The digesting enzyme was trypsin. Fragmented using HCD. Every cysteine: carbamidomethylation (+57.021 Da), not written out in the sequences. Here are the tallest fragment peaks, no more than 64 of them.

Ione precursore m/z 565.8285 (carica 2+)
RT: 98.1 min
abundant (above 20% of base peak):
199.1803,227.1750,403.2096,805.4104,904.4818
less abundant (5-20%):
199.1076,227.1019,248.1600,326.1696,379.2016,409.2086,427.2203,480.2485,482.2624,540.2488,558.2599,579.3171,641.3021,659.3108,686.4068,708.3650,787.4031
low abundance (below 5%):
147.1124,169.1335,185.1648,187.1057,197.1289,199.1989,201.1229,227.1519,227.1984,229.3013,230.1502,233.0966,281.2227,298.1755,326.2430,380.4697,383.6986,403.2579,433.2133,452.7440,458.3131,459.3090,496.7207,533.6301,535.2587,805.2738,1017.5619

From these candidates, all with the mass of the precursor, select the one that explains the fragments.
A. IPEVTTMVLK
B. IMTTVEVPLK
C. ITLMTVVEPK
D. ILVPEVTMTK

ILVPEVTMTK, choice D.

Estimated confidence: high, 99%
Peaks accounted for:
147.1124 y_1
169.1335 VP-CO internal
197.1289 VP internal
199.1076 PE-CO internal
199.1803 a_2
201.1229 VT internal
227.1019 PE internal
227.1750 b_2
230.1502 y_2-H2O
233.0966 TM internal
248.1600 y_2
326.1696 VPE internal
326.2430 b_3
379.2016 y_3
403.2096 y_7++
427.2203 PEVT internal
433.2133 VTMT internal
452.7440 y_8++
480.2485 y_4
558.2599 PEVTM internal
579.3171 y_5
659.3108 PEVTMT internal
708.3650 y_6
787.4031 y_7-H2O
805.4104 y_7
904.4818 y_8
1017.5619 y_9